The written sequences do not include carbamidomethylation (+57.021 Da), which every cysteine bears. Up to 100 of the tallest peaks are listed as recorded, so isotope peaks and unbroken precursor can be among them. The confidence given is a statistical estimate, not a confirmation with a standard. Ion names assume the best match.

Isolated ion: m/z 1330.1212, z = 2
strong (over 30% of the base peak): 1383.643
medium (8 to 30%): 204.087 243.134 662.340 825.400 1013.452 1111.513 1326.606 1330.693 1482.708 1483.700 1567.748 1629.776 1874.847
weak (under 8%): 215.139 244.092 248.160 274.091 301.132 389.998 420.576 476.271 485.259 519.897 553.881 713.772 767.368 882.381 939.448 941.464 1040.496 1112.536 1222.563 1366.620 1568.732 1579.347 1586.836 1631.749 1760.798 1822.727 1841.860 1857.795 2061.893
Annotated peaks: 248.160: y(2), 476.271: y(4), 662.340: y(6), 825.400: y(7), 939.448: y(8), 1040.496: y(9), 1111.513: y(10), 1326.606: y(12), 1383.643: y(13), 1482.708: y(14), 1629.776: y(15), 1760.798: y(16), 1874.847: y(17), 243.134: b(2), 485.259: b(4), 1222.563: y(11)-17, 1366.620: y(13)-17, 1857.795: y(17)-17, 767.368: b(6)-18, 882.381: b(7)-17, 1013.452: b(8)-17, 215.139: a(2), 244.092: int(EN), 301.132: int(NW), 1483.700: y(14) isotope
Peptide: EILENWNMFVGSQATNYGEDLTK [confident]
Theoretical neutral mass: 2658.2272 Da
Share of listed intensity explained: 77%
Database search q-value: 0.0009
Organism: Danio rerio

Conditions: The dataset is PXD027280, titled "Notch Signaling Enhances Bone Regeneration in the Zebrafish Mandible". Sample from Danio rerio. Experimental condition: material: regenerating mandible tissue. Digestion was done with trypsin. The instrument was Q Exactive HF. The software merged each recognised isotope cluster into one peak at charge 1.